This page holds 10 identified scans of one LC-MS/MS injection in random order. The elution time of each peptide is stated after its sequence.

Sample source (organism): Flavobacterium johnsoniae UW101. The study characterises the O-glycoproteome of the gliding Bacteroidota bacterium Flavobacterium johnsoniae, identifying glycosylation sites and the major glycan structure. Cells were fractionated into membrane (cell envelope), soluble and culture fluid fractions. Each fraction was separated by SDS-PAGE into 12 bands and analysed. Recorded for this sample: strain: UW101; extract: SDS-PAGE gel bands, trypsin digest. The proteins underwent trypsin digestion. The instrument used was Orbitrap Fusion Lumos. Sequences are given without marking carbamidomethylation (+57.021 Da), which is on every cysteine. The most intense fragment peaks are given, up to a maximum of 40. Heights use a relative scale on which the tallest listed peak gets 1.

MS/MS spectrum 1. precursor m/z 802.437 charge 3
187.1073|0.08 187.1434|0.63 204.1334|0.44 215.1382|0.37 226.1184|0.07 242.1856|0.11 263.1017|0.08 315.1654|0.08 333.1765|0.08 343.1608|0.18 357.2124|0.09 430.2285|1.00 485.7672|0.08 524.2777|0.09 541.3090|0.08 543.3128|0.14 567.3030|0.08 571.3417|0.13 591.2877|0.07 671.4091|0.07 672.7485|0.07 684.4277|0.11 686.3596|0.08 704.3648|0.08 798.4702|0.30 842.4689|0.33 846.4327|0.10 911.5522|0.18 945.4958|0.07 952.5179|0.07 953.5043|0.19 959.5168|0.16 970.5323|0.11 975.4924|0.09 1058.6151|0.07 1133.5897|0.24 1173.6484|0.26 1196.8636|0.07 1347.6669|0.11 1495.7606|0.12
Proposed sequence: TLLKDINLFDVYQGNKLPEGK (very high, 99%)
Fragment assignments: 204.1334 y2 +GK, 333.1765 y3 +E, 430.2285 y4 +P, 543.3128 y5 +L, 671.4091 y6 +K, 842.4689 y8 +GN, 970.5323 y9 +Q, 485.7672 y9²⁺, 1133.5897 y10 +Y, 567.3030 y10²⁺, 975.4924 y17²⁺, 215.1382 b2 +TL, 571.3417 b5 +LKD, 684.4277 b6 +I, 798.4702 b7 +N, 911.5522 b8 +L, 1058.6151 b9 +F, 1173.6484 b10 +D, 187.1073 y2-NH3, 315.1654 y3-H2O, 952.5179 y9-H2O, 953.5043 y9-NH3, 187.1434 a2, 242.1856 int. LK, 263.1017 int. FD, 343.1608 int. DIN, 357.2124 int. LKD
Eluted at 42.6 min

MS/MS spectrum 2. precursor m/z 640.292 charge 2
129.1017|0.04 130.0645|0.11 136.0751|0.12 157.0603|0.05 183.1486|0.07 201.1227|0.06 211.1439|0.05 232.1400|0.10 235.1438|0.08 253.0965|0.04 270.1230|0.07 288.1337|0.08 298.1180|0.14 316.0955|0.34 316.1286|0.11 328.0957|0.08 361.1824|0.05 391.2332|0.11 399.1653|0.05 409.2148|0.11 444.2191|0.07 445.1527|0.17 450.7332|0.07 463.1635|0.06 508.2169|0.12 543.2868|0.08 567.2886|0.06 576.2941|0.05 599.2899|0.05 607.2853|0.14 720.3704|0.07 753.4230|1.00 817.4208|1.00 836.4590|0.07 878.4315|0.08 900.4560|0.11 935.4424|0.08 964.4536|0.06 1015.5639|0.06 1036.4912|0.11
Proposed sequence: EWM(+15.99)PLVM(+15.99)EGR (very high, 99%)
Fragment assignments: 232.1400 y2 +GR, 361.1824 y3 +E, 508.2169 y4 +M(+15.99), 607.2853 y5 +V, 720.3704 y6 +L, 817.4208 y7 +P, 409.2148 y7²⁺, 964.4536 y8 +M(+15.99), 316.1286 b2 +EW, 463.1635 b3 +M(+15.99), 444.2191 y4-CH4SO, 543.2868 y5-CH4SO, 753.4230 y7-CH4SO, 900.4560 y8-CH4SO, 298.1180 b2-H2O, 399.1653 b3-CH4SO, 445.1527 b3-H2O, 288.1337 a2, 183.1486 int. PL-CO, 211.1439 int. PL
Eluted at 34.2 min

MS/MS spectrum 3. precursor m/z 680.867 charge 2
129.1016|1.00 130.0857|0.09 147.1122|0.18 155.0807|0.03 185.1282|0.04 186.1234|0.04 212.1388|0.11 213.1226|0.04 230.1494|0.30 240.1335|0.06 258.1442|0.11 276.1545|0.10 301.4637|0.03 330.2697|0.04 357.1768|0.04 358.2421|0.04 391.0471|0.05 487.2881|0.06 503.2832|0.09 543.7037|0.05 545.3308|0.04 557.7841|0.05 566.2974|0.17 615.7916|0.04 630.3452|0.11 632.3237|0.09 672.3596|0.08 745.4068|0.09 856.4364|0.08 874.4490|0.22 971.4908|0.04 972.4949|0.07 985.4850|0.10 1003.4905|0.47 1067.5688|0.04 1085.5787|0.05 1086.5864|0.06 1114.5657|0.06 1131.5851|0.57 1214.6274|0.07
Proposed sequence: TKKEELENLEK (very high, 99%)
Fragment assignments: 147.1122 y1 +K, 276.1545 y2 +E, 503.2832 y4 +NL, 632.3237 y5 +E, 745.4068 y6 +L, 874.4490 y7 +E, 1003.4905 y8 +E, 1131.5851 y9 +K, 566.2974 y9²⁺, 630.3452 y10²⁺ +K, 230.1494 b2 +TK, 358.2421 b3 +K, 487.2881 b4 +E, 972.4949 b8, 1085.5787 b9 +L, 1214.6274 b10 +E, 129.1016 y1-H2O, 130.0857 y1-NH3, 258.1442 y2-H2O, 856.4364 y7-H2O, 985.4850 y8-H2O, 1114.5657 y9-NH3, 557.7841 y9-NH3²⁺, 212.1388 b2-H2O, 213.1226 b2-NH3, 1067.5688 b9-H2O, 672.3596 p-NH3²⁺, 357.1768 int. LEN, 1086.5864 b9 13C
Eluted at 21.8 min

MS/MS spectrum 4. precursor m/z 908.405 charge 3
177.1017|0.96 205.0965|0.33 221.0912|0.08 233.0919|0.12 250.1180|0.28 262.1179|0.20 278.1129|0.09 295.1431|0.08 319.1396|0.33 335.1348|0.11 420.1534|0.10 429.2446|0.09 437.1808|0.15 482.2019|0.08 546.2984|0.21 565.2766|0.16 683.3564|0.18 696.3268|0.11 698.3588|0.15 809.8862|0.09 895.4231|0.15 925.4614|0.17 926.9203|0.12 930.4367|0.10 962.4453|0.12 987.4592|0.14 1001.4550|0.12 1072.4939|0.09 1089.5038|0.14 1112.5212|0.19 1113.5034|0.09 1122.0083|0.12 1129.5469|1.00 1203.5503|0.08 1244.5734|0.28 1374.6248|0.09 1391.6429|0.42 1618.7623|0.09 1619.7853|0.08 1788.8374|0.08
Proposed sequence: GFNYGFNASM(+15.99)NIFDGFNQHRNEK (very high, 99%)
Fragment assignments: 546.2984 y4, 683.3564 y5 +H, 925.4614 y7 +NQ, 1129.5469 y9 +GF, 565.2766 y9²⁺, 1244.5734 y10 +D, 1391.6429 y11 +F, 696.3268 y11²⁺, 1618.7623 y13 +NI, 809.8862 y13²⁺, 926.9203 y15²⁺ +SM(+15.99), 962.4453 y16²⁺ +A, 205.0965 b2 +GF, 319.1396 b3 +N, 482.2019 b4 +Y, 1112.5212 y9-NH3, 1374.6248 y11-NH3, 1788.8374 y15-CH4SO, 930.4367 y16-CH4SO²⁺, 177.1017 a2, 221.0912 int. YG, 250.1180 int. NY-CO, 262.1179 int. FN, 278.1129 int. NY, 335.1348 int. NYG, 420.1534 int. NASM(+15.99)
Eluted at 39.7 min

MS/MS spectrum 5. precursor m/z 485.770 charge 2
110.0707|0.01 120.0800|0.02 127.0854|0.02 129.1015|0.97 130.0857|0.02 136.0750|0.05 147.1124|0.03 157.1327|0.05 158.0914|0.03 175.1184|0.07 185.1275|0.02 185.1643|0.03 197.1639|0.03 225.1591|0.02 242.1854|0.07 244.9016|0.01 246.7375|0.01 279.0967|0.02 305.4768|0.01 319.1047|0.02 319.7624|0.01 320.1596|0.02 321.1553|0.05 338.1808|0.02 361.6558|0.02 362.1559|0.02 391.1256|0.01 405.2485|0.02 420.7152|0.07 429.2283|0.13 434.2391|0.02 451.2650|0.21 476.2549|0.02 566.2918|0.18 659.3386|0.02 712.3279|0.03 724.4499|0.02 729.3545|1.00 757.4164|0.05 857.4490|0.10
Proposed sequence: LKYDIYR (very high, 99%)
Fragment assignments: 175.1184 y1 +R, 338.1808 y2 +Y, 451.2650 y3 +I, 566.2918 y4 +D, 729.3545 y5 +Y, 857.4490 y6 +K, 429.2283 y6²⁺, 242.1854 b2 +LK, 405.2485 b3 +Y, 158.0914 y1-NH3, 321.1553 y2-NH3, 434.2391 y3-NH3, 712.3279 y5-NH3, 420.7152 y6-NH3²⁺, 225.1591 b2-NH3, 279.0967 int. YD, 136.0750 immonium Y
Eluted at 27.1 min

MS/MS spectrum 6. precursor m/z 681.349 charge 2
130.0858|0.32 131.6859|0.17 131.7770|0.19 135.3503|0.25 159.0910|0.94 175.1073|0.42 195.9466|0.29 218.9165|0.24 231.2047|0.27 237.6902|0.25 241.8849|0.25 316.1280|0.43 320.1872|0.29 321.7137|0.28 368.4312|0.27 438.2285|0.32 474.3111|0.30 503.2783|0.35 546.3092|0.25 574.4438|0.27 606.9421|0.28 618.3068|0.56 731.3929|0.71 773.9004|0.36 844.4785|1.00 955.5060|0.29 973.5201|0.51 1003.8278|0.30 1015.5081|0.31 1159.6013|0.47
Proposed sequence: TTWEIIDLNEK (very high, 99%)
Fragment assignments: 503.2783 y4, 618.3068 y5 +D, 731.3929 y6 +I, 844.4785 y7 +I, 973.5201 y8 +E, 1159.6013 y9 +W, 130.0858 y1-NH3, 955.5060 y8-H2O, 175.1073 a2, 316.1280 int. WE, 159.0910 immonium W
Eluted at 43.6 min

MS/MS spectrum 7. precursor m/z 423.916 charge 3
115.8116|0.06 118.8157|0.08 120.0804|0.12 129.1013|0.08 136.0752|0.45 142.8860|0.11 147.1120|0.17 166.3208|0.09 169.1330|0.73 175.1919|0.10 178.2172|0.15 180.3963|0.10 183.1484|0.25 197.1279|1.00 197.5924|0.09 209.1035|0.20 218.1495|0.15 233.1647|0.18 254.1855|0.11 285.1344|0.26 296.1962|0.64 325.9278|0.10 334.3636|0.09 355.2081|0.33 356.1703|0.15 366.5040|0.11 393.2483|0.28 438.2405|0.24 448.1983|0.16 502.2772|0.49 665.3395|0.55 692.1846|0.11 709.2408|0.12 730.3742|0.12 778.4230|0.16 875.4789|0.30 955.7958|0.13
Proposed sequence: VPVVPIYFHAK (very high, 99%)
Fragment assignments: 147.1120 y1 +K, 218.1495 y2 +A, 355.2081 y3 +H, 502.2772 y4 +F, 665.3395 y5 +Y, 778.4230 y6 +I, 875.4789 y7 +P, 438.2405 y7²⁺, 197.1279 b2 +VP, 296.1962 b3 +V, 129.1013 y1-H2O, 169.1330 a2, 209.1035 int. HA, 285.1344 int. FH, 356.1703 int. FHA, 393.2483 int. PVVP, 448.1983 int. YFH, 120.0804 immonium F, 136.0752 immonium Y
Eluted at 36.0 min

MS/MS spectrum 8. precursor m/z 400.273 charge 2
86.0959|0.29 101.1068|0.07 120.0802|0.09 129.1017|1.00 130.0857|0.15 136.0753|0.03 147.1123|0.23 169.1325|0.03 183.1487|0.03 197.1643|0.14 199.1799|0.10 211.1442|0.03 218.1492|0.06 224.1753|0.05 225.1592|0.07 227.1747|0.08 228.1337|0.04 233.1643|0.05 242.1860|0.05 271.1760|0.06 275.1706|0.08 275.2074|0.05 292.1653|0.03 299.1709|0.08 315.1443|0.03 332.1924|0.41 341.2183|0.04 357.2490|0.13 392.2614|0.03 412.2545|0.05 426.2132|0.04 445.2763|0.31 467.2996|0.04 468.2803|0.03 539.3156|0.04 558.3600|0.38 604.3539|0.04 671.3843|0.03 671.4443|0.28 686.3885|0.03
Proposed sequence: KLIIGGAK (very high, 99%)
Fragment assignments: 147.1123 y1 +K, 218.1492 y2 +A, 275.1706 y3 +G, 332.1924 y4 +G, 445.2763 y5 +I, 558.3600 y6 +I, 671.4443 y7 +L, 242.1860 b2 +KL, 129.1017 y1-H2O, 130.0857 y1-NH3, 224.1753 b2-H2O, 225.1592 b2-NH3, 101.1068 a1, 199.1799 int. LI-CO, 227.1747 int. LI, 228.1337 int. IGG, 299.1709 int. IGGA, 341.2183 int. IIGG, 86.0959 immonium L/I
Eluted at 23.1 min

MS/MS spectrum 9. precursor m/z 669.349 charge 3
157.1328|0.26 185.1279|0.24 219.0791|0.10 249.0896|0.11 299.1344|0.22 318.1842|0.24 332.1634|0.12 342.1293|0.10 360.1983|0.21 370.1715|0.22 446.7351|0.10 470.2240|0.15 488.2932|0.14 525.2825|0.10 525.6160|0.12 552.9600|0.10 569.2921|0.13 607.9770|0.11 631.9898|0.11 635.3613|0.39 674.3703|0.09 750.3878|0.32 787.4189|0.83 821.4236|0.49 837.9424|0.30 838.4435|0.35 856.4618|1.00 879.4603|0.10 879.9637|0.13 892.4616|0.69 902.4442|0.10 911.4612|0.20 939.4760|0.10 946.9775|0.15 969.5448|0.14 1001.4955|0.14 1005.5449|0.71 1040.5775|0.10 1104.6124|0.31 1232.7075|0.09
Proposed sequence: IAM(+15.99)TPEDKVLAADFKANR (very high, 99%)
Fragment assignments: 360.1983 y3 +ANR, 488.2932 y4 +K, 635.3613 y5 +F, 318.1842 y5²⁺, 750.3878 y6 +D, 821.4236 y7 +A, 892.4616 y8 +A, 446.7351 y8²⁺, 1005.5449 y9 +L, 1104.6124 y10 +V, 1232.7075 y11 +K, 674.3703 y12²⁺ +D, 787.4189 y14²⁺ +PE, 837.9424 y15²⁺ +T, 911.4612 y16²⁺ +M(+15.99), 607.9770 y16³⁺, 946.9775 y17²⁺ +A, 185.1279 b2 +IA, 332.1634 b3 +M(+15.99), 1001.4955 b9, 879.4603 y16-CH4SO²⁺, 157.1328 a2, 219.0791 int. AM(+15.99), 249.0896 int. M(+15.99)T, 342.1293 int. PED, 470.2240 int. PEDK, 569.2921 int. PEDKV, 838.4435 y15²⁺ 13C, 879.9637 y16-CH4SO²⁺ 13C
Eluted at 30.2 min

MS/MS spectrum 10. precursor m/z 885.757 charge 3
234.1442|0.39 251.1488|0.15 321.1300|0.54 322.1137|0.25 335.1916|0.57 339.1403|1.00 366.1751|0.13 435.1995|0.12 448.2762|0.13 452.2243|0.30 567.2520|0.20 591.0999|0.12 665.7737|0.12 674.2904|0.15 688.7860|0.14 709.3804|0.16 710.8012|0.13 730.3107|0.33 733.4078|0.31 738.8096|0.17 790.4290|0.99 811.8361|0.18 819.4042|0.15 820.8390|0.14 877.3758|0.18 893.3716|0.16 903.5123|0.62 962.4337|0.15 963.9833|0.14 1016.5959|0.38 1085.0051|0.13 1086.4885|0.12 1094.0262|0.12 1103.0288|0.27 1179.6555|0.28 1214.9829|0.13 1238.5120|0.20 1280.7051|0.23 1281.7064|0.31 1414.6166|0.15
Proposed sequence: SNHLDYYSNSGHTYLLGPSTITSK (very high, 99%)
Fragment assignments: 234.1442 y2 +SK, 335.1916 y3 +T, 448.2762 y4 +I, 733.4078 y7 +PST, 790.4290 y8 +G, 903.5123 y9 +L, 1016.5959 y10 +L, 1179.6555 y11 +Y, 1280.7051 y12 +T, 709.3804 y13²⁺ +H, 339.1403 b3 +SNH, 452.2243 b4 +L, 567.2520 b5 +D, 730.3107 b6 +Y, 893.3716 b7 +Y, 1238.5120 b11, 738.8096 b13²⁺ +HT, 321.1300 b3-H2O, 322.1137 b3-NH3, 435.1995 b4-NH3, 251.1488 int. HL, 366.1751 int. HLD, 1281.7064 y12 13C
Eluted at 34.4 min